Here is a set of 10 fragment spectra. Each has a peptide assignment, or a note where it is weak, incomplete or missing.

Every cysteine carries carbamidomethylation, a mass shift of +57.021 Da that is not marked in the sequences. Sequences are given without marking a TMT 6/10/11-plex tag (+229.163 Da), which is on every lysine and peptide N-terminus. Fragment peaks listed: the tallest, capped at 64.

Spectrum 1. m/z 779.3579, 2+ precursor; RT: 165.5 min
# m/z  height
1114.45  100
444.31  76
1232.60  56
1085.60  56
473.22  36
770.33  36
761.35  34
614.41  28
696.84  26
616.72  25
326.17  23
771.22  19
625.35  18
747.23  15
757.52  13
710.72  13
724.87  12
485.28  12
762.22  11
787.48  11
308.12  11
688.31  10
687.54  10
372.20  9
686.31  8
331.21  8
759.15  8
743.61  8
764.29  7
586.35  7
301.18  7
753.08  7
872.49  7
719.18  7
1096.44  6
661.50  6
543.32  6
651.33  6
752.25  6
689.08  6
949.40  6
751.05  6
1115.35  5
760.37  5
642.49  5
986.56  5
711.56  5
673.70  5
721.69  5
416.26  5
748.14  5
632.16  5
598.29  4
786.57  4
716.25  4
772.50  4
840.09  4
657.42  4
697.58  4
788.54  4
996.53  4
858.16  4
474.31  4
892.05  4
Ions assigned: {"326.17": "y2", "473.22": "y3", "686.31": "y5", "1114.45": "y9", "331.21": "b1", "444.31": "b2", "642.49": "b4", "757.52": "b5", "872.49": "b6", "986.56": "b7", "1085.60": "b8", "1232.60": "b9", "308.12": "y2-18", "1096.44": "y9-18", "416.26": "a2", "614.41": "a4", "770.33": "precursor-18^2", "474.31": "y3+i", "1115.35": "y9+i"}
ID: TIPTDDNVM[Oxidation]CF
Posterior probability: 99%
Error: -2.6 ppm
Intensity explained: 55%
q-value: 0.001
Species: Rattus norvegicus
Peptide ends: one end was not made by the enzyme
Order taken from the database: P3-T4, C10-F11

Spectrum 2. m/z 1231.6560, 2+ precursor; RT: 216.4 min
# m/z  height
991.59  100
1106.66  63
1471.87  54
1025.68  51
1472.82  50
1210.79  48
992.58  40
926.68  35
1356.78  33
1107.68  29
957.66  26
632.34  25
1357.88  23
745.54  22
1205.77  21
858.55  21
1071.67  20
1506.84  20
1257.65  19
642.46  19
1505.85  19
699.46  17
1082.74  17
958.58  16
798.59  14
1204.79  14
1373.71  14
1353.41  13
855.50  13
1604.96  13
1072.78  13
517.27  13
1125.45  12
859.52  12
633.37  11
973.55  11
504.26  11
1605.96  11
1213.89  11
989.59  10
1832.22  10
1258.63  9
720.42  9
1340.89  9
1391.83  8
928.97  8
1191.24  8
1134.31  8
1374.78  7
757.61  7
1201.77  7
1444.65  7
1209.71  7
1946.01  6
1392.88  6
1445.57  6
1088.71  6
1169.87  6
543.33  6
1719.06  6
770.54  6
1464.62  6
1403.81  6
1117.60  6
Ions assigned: {"504.26": "y3", "720.42": "y5", "991.59": "y8", "1106.66": "y9", "1205.77": "y10", "1391.83": "y11", "1505.85": "y12", "1604.96": "y13", "1946.01": "y16", "517.27": "b3", "632.34": "b4", "745.54": "b5", "858.55": "b6", "957.66": "b7", "1071.67": "b8", "1257.65": "b9", "1356.78": "b10", "1471.87": "b11", "1088.71": "y9-18", "1373.71": "y11-18", "973.55": "y16^2 or y8-18", "859.52": "b6+i", "958.58": "b7+i", "992.58": "y8+i", "1072.78": "b8+i", "1107.68": "y9+i", "1258.63": "b9+i", "1357.88": "b10+i", "1392.88": "y11+i", "1472.82": "b11+i", "1506.84": "y12+i", "1605.96": "y13+i"}
ID: ATDDIIVNWVN[Deamidated]GTLSEAGK
Posterior probability: 99%
Error: -5.3 ppm
Intensity explained: 65%
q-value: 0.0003
Species: Rattus norvegicus
Order taken from the database: A1-D3, G12-L14, S15-E16, A17-K19

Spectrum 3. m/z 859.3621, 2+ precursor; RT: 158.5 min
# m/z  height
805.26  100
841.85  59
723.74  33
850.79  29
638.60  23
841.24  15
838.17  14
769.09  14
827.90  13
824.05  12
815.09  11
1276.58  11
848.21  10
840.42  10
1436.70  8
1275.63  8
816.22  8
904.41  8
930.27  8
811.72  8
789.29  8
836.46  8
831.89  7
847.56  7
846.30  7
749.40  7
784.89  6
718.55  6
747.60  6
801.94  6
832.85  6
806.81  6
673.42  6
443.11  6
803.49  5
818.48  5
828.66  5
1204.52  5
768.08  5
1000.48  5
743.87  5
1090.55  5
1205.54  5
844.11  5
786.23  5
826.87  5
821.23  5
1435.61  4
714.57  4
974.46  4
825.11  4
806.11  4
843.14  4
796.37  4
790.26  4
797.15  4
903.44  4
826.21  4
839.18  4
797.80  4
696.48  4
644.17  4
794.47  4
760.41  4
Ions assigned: {"443.11": "y3", "815.09": "y7", "789.29": "b5", "903.44": "b6", "974.46": "b7", "1204.52": "b9", "1275.63": "b10", "1435.61": "b11", "790.26": "b5+i", "1205.54": "b9+i"}
ID: FDPEANADDACTY
Posterior probability: 85%
Runners-up: another sequence or form (prob. 15%)
Error: -2.5 ppm
Intensity explained: 9%
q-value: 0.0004
Species: Rattus norvegicus
Peptide ends: one end was not made by the enzyme
Order taken from the database: F1-A5, T12-Y13

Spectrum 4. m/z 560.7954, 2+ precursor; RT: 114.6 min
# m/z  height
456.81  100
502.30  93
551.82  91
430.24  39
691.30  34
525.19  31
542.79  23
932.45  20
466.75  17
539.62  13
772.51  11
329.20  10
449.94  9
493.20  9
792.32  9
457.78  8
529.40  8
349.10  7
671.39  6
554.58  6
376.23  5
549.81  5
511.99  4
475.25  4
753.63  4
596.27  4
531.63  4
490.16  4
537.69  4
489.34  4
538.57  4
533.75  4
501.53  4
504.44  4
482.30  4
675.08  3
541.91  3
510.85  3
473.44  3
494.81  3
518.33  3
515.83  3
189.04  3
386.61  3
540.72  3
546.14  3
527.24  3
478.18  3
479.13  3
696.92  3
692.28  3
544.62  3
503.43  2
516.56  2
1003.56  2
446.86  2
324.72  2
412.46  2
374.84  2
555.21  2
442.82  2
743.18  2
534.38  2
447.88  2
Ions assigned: {"189.04": "y2", "349.10": "y3", "691.30": "y7", "792.32": "y8", "329.20": "b1", "430.24": "b2", "527.24": "b3", "671.39": "b5", "772.51": "b6", "932.45": "b7", "1003.56": "b8", "551.82": "precursor-18^2", "692.28": "y7+i"}
ID: VTPGSTCAV
Posterior probability: 99%
Error: -3.1 ppm
Intensity explained: 35%
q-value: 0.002
Peptide ends: one end was not made by the enzyme
Order taken from the database: G4-S5

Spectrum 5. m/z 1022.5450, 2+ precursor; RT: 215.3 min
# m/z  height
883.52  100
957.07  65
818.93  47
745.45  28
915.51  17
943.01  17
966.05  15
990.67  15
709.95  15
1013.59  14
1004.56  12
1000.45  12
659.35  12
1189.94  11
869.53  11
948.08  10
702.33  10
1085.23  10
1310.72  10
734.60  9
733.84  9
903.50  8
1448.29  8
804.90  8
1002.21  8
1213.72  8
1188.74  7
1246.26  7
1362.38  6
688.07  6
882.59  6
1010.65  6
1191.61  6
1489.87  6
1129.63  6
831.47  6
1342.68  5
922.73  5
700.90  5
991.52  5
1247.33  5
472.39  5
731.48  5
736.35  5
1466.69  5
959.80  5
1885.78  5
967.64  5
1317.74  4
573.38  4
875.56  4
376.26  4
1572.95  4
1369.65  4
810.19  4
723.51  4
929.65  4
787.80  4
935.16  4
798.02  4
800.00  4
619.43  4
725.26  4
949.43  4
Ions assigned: {"1213.72": "y8", "1342.68": "y9", "1572.95": "y11", "472.39": "b2", "573.38": "b3", "702.33": "b4", "831.47": "b5", "1188.74": "b6", "1317.74": "b7", "659.35": "b7^2", "709.95": "b8^2", "1489.87": "b9", "745.45": "b9^2", "818.93": "b10^2", "883.52": "b11^2", "957.07": "b12^2", "948.08": "b12-18^2", "1013.59": "precursor-18^2"}
ID: ELTEEKETAFEFL
Posterior probability: 99%
Error: -3.1 ppm
Intensity explained: 52%
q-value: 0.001
Species: Rattus norvegicus
Peptide ends: one end was not made by the enzyme
Order taken from the database: E1-L2

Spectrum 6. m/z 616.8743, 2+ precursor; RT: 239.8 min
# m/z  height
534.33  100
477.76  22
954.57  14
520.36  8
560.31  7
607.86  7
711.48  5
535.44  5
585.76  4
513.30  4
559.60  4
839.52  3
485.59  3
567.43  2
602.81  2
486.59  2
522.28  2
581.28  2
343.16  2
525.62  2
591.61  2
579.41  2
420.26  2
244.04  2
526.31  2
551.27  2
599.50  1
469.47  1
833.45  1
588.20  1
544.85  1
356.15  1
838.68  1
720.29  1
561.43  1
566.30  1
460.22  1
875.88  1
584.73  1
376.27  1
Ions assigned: {"522.28": "y4", "513.30": "b3", "711.48": "b5", "839.52": "b6", "954.57": "b7", "607.86": "precursor-18^2"}
ID: AVIVVQDIF
Posterior probability: 90%
Error: -3.1 ppm
Intensity explained: 15%
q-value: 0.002
Species: Rattus norvegicus
Peptide ends: one end was not made by the enzyme
Order taken from the database: A1-I3, I8-F9

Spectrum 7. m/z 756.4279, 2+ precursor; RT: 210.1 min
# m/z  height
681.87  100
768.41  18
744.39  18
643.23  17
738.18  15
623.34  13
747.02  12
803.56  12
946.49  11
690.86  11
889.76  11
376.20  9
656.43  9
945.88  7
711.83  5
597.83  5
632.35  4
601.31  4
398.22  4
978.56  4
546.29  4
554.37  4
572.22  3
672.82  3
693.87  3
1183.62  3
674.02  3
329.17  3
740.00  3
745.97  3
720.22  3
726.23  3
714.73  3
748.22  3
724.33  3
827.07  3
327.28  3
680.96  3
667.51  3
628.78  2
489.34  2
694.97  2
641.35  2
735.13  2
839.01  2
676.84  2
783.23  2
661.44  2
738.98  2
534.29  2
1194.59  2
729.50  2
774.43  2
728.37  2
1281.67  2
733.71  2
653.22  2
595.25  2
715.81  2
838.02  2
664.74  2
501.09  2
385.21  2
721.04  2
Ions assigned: {"534.29": "y5", "744.39": "y7", "1183.62": "y12", "329.17": "b1", "572.22": "b4", "768.41": "b6", "978.56": "b8", "1194.59": "b10", "1281.67": "b11", "554.37": "b4-18", "641.35": "a5"}
ID: VEGGPVPLESSVL
Posterior probability: 90%
Error: -2.2 ppm
Intensity explained: 16%
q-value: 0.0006
Species: Rattus norvegicus
Peptide ends: one end was not made by the enzyme
Order taken from the database: E2-G4, P5-V6, P7-L8, E9-S10, V12-L13

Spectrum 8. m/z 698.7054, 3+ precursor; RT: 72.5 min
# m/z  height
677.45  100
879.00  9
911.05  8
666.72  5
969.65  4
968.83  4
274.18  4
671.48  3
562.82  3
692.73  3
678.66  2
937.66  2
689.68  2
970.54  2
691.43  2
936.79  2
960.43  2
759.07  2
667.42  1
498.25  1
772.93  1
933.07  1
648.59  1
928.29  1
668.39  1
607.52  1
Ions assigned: {"274.18": "y2", "562.82": "b6^2", "911.05": "b11^2", "692.73": "precursor-18^3"}
ID: TAVKHEQEYM[Oxidation]EVR
Posterior probability: 90%
Error: -1.8 ppm
Intensity explained: 10%
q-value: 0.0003
Peptide ends: one end was not made by the enzyme
Order taken from the database: T1-E6, Q7-E11, V12-R13

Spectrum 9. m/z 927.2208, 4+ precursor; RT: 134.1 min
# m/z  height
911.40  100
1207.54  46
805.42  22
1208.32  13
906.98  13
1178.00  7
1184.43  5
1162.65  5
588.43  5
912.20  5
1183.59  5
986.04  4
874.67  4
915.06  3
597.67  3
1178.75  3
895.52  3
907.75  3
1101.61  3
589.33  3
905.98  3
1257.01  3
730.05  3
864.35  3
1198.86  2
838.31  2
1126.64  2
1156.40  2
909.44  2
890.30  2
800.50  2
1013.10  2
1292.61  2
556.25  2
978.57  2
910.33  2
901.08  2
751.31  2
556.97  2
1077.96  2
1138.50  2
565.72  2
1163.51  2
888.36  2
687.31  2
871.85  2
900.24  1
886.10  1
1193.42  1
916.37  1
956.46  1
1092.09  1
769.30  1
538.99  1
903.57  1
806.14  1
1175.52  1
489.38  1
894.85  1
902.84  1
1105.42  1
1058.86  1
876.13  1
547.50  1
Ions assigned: {"1207.54": "y16^2", "805.42": "y16^3", "838.31": "y17^3", "864.35": "b5"}
ID: VCM[Oxidation]DLNNTVPEYKETTEESVKETER at M+1
Posterior probability: 99%
Intensity explained: 22%
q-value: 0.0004
Species: Rattus norvegicus
Order taken from the database: V1-L5, N6-T8, P10-R25

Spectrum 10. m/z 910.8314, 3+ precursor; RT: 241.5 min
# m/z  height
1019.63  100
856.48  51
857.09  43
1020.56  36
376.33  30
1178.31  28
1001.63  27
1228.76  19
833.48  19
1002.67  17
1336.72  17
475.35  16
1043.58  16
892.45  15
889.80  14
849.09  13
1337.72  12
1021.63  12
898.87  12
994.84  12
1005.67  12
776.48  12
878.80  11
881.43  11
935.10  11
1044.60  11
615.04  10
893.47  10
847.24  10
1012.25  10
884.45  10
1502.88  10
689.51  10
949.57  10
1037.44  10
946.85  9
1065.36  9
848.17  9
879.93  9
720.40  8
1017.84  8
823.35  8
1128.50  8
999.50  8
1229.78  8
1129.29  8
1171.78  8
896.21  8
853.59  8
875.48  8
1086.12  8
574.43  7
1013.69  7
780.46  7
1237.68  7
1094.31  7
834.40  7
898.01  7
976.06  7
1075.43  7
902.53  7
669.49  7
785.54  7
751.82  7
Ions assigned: {"376.33": "y1", "475.35": "y2", "574.43": "y3", "689.51": "y4", "776.48": "y5", "1043.58": "y8", "1171.78": "y9", "1228.76": "y10", "615.04": "y10^2", "856.48": "y14^2", "949.57": "y16^2", "720.40": "b4", "833.48": "b5", "1019.63": "b7", "1502.88": "b11", "751.82": "b11^2", "780.46": "b12^2", "1178.31": "b20^2", "902.53": "b6-18", "1001.63": "b7-18", "834.40": "b5+i", "1002.67": "b7-18+i", "1020.56": "b7+i", "1044.60": "y8+i", "1229.78": "y10+i"}
ID: EDVFLSVPCILGQN[Ammonia-loss]GISDVVK
Posterior probability: 70%
Runners-up: another sequence or form (prob. 30%)

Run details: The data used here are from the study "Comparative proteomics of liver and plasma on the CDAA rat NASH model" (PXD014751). Sample: Rattus norvegicus. For digestion, trypsin was used. Spectra were recorded on Orbitrap Fusion Lumos using CID fragmentation. Fragment tolerance: 0.5 m/z.